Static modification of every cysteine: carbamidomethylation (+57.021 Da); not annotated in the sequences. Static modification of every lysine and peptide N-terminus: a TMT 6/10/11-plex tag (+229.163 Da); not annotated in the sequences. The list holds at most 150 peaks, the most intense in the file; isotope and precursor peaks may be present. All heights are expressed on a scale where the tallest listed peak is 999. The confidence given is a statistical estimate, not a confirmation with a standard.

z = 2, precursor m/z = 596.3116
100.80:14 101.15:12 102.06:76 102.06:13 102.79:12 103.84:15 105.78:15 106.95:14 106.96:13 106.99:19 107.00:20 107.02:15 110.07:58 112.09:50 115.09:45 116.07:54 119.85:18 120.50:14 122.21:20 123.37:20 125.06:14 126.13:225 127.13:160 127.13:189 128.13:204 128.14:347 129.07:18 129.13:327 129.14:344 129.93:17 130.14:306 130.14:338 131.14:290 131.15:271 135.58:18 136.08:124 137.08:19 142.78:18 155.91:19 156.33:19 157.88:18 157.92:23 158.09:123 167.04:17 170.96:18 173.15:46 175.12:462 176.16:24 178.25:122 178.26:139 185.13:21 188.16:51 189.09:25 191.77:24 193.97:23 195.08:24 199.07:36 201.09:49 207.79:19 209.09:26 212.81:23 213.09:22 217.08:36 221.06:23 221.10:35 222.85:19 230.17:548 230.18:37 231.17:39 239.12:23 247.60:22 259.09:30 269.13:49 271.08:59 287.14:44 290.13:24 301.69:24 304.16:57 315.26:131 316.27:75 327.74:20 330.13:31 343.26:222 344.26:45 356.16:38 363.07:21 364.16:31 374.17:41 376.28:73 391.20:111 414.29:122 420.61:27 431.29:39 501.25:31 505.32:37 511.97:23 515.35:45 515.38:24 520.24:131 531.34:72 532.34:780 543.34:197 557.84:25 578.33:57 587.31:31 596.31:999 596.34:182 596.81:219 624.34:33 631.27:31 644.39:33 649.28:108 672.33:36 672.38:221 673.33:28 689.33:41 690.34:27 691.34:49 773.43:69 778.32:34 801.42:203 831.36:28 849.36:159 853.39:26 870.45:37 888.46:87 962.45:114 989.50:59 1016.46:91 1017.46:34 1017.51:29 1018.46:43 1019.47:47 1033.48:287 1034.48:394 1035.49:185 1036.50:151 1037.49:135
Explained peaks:
* 175.12 = y1+
* 304.16 = y2+
* 391.20 = y3+
* 520.24 = y4+
* 649.28 = y5+
* 778.32 = y6+
* 849.36 = y7+
* 343.26 = b1+
* 414.29 = b2+
* 543.34 = b3+
* 672.38 = b4+
* 801.42 = b5+
* 888.46 = b6+
* 1017.51 = b7+
* 158.09 = y1-NH3+
* 287.14 = y2-NH3+
* 374.17 = y3-NH3+
* 631.27 = y5-H2O+
* 831.36 = y7-H2O+
* 870.45 = b6-H2O+
* 315.26 = a1+
* 515.35 = a3+
* 644.39 = a4+
* 773.43 = a5+
* 989.50 = a7+
* 587.31 = precursor-H2O++
* 596.31 = precursor++
* 330.13 = int. AQ(+0.98)E
* 102.06 = immonium E
* 112.09 = immonium R-NH3
* 230.17 = tag ion
* 126.13 = reporter ion
* 127.13 = reporter ion
* 127.13 = reporter ion
* 128.13 = reporter ion
* 128.14 = reporter ion
* 129.13 = reporter ion
* 129.14 = reporter ion
* 130.14 = reporter ion
* 130.14 = reporter ion
* 131.14 = reporter ion
* 131.15 = reporter ion
* 231.17 = tag ion M+1
* 344.26 = b1+ M+1
* 596.81 = precursor++ M+1
Call: LAQ(+0.98)EESER
Conf.: 99%
Calculated monoisotopic mass: 1190.5982 Da
Precursor mass error: +8.8 ppm
Matched intensity: 61%
Source protein: ATPase AAA-2 domain protein (Dhaf_0389, B8G1T3)
Position in protein: 499-506
Protein's organism: Desulfitobacterium hafniense
Neutral mass: 1190.609 Da

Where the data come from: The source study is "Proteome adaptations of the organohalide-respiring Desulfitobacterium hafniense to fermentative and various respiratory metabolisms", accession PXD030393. The sample was taken from Desulfitobacterium hafniense DCB-2. Sample conditions: strain: DCB-2; material: cells; extract: OFF-Gel peptide fraction; fraction: 01. Proteolysis was carried out with trypsin. The fragmentation method was HCD, and the measurements were made on Orbitrap Fusion Lumos.